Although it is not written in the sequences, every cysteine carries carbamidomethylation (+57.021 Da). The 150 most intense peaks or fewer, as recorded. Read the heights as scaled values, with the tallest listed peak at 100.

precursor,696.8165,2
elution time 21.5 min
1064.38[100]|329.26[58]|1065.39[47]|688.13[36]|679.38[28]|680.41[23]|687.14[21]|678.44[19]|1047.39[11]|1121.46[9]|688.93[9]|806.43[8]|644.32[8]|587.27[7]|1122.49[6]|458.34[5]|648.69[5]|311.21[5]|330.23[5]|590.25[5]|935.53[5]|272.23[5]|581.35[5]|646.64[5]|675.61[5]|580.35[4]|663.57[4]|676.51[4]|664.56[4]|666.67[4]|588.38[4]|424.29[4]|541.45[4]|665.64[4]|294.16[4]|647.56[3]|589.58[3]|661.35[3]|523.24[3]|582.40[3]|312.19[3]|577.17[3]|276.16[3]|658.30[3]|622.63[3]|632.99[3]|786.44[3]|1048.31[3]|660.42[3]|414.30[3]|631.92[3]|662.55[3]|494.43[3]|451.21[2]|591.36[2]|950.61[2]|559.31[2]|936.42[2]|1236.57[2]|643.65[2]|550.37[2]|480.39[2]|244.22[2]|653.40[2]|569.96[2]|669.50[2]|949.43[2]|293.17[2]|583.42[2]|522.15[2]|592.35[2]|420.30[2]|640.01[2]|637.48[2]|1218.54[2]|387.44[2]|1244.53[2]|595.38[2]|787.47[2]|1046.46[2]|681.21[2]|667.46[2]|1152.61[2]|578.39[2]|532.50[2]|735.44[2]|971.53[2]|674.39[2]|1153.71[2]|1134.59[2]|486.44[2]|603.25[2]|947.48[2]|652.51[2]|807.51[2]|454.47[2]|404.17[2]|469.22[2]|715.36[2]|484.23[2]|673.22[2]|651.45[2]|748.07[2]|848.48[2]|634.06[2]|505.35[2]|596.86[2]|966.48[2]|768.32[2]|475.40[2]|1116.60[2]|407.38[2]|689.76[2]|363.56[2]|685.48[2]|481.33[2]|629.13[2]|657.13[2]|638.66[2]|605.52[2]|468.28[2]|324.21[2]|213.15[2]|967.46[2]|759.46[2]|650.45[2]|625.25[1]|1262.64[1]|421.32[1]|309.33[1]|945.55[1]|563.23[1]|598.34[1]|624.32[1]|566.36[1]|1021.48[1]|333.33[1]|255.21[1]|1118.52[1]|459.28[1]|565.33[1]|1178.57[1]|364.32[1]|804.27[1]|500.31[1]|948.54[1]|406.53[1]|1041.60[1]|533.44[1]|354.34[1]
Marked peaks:
1064.38	y10+ or b10+
329.26	y3+ or b3+
688.13	precursor-H2O++
678.44	y6+
1047.39	b10-NH3+
1121.46	b11+ or y11+
806.43	y8+
587.27	b5+
458.34	b4+
935.53	y9+
661.35	y6-NH3+
658.30	b6+
786.44	b8+
1048.31	b10-NH3+ isotope
660.42	y6-H2O+
559.31	a5+
936.42	y9+ isotope
1236.57	y12+
244.22	a2+
949.43	b9+
807.51	y8+ isotope
459.28	b4+ isotope
Top hit: RDGEEAGAYDGPR [0.99]
Modifications: none
Chemical formula: C56H85N19O23
Matched intensity: 41%
Cleavages seen: 7 of 12
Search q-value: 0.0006
Protein: Protein disulfide-isomerase A3 (PDIA3, P30101)
Specificity: one end was not made by the enzyme

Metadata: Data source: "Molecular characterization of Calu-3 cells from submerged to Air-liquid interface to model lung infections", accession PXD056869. In terms of species, the sample is from Homo sapiens. Recorded for this sample: strain: Calu-3; material: lung epithelial cells. Digestion: trypsin. The measurements used LTQ Orbitrap Velos as the mass spectrometer and CID for fragmentation. Fragment m/z values are accurate only to about 0.5.